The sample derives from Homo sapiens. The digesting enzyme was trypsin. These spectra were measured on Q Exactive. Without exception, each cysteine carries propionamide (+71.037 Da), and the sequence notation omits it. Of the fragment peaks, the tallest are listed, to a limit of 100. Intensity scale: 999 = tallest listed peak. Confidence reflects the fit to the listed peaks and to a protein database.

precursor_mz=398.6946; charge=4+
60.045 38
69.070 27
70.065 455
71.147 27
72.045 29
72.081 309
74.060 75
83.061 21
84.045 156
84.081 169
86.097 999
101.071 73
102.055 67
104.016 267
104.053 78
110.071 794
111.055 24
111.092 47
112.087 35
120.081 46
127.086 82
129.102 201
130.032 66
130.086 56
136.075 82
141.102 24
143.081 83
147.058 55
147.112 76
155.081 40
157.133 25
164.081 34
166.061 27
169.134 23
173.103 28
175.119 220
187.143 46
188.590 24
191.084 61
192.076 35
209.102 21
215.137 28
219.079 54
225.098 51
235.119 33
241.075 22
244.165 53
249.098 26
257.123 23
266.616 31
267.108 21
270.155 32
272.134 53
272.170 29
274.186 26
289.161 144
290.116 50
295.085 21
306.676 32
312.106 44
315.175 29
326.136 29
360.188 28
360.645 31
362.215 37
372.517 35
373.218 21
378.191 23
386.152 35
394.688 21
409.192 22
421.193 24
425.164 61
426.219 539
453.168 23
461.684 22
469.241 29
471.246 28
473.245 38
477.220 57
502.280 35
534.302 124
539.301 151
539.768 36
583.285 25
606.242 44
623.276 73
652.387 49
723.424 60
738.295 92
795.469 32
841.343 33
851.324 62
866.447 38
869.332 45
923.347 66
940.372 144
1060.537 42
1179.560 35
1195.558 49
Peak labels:
mz,ion
60.045,Imm-S
74.060,Imm-T
86.097,Imm-L/I
104.053,Imm-M
110.071,Imm-H
112.087,Imm-R-NH3
147.058,a1
175.119,y1
191.084,SM-CO internal
219.079,SM internal
225.098,HS internal
270.155,y4++
272.134,y2-NH3
289.161,y2
290.116,SMA internal
326.136,b5++
360.188,y9+++
360.645,b6-H2O++
362.215,y6++
409.192,y3-NH3
426.219,y3
461.684,b8-H2O++
471.246,y8++
473.245,y12+++
477.220,HTTH internal
539.301,y4
652.387,y5
723.424,y6
738.295,b6
841.343,a7
851.324,b7-H2O
869.332,b7
940.372,b8
1060.537,y9-H2O
Plausible peptides:
- CHTTHSMALIHNR, 99%
Chemical formula: C65H106N24O19S2 | Calculated mass: 1590.7507 Da | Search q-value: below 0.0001 | Protein: DNA replication licensing factor MCM4 (MCM4, P33991) | Protein positions: 331-343 | Species: Homo sapiens | Residues whose order the peaks leave open: H2-T4